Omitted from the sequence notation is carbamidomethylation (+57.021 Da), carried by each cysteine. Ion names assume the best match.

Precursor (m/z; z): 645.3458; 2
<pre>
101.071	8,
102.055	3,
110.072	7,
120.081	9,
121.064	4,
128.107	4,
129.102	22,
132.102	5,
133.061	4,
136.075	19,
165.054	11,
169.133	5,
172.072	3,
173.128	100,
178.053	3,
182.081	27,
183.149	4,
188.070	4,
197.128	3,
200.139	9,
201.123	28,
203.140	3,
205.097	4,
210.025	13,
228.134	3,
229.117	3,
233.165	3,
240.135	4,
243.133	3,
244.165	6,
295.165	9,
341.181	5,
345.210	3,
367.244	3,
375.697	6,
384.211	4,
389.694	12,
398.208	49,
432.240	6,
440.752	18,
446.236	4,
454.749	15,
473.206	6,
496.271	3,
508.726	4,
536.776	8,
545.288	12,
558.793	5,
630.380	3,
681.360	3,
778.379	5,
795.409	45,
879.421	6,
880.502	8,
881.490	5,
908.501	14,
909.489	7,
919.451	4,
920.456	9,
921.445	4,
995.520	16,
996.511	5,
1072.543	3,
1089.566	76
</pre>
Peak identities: imm Q = 101.071 | imm E = 102.055 | imm Y = 136.075 | internal VP-CO = 169.133 | internal GN = 172.072 | a2 = 173.128 | y1 = 182.081 | internal VP = 197.128 | internal NI-CO = 200.139 | b2 = 201.123 | internal NI = 228.134 | y2 = 295.165 | internal PIR = 367.244 | b8-H2O^2+ = 432.240 | y9-NH3^2+ = 536.776 | y9^2+ = 545.288 | y7 = 879.421 | b8 = 881.490 | b9 = 995.520 | y9-NH3 = 1072.543 | y9 = 1089.566
Hits:
1. TVPIREQGNIY (prob. 99%)
Molecular formula: C57H92N16O18; Calculated monoisotopic mass: 1288.6776 Da; Bonds covered: 5 of 10; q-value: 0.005; From protein: Caveolin-1 (CAV1, Q03135); Residues: 15-25; Taxon: Homo sapiens; Measured neutral mass: 1288.677 Da

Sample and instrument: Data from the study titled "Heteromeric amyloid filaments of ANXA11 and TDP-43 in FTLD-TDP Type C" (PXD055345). Sample source (organism): Homo sapiens. Conditions of this sample: material: prefrontal cortex, sarkosyl-insoluble filament extract; clinical group: FTLD-TDP type C; extract: sarkosyl-insoluble, chymotrypsin digest; fraction: 1. Cleavage enzyme: chymotrypsin. MS/MS on Q Exactive Plus, fragmentation by HCD.